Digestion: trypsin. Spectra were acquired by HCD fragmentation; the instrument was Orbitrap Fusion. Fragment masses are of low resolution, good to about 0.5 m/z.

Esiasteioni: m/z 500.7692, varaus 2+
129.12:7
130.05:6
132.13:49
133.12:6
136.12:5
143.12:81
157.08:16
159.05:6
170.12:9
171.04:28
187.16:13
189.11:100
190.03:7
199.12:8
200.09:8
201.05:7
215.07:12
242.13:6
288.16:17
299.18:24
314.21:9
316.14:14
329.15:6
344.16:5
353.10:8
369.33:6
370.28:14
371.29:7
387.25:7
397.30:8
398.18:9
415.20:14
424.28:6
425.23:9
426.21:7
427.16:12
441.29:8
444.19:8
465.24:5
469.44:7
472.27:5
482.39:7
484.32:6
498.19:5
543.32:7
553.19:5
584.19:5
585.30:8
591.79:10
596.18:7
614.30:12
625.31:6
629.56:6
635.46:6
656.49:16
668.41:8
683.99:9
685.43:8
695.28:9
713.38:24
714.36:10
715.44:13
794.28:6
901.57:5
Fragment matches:
- y1 +L, 132.13
- y2 +G, 189.11
- y3 +V, 288.16
- y4 +V, 387.25
- b2 +GL, 171.04
- b3 +Q, 299.18
- b4 +A, 370.28
- b6 +ED, 614.30
- b7 +V, 713.38
- y4-H2O, 369.33
- y5-H2O, 484.32
- b4-NH3, 353.10
- b7-H2O, 695.28
- a2, 143.12
- b7 13C, 714.36
Suggested sequence: GLQAEDVVGL (confidence 99%)
Mods: none; Calculated mass: 999.5237 Da; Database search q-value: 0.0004; Residues whose order the peaks leave open: G1-L2, E5-D6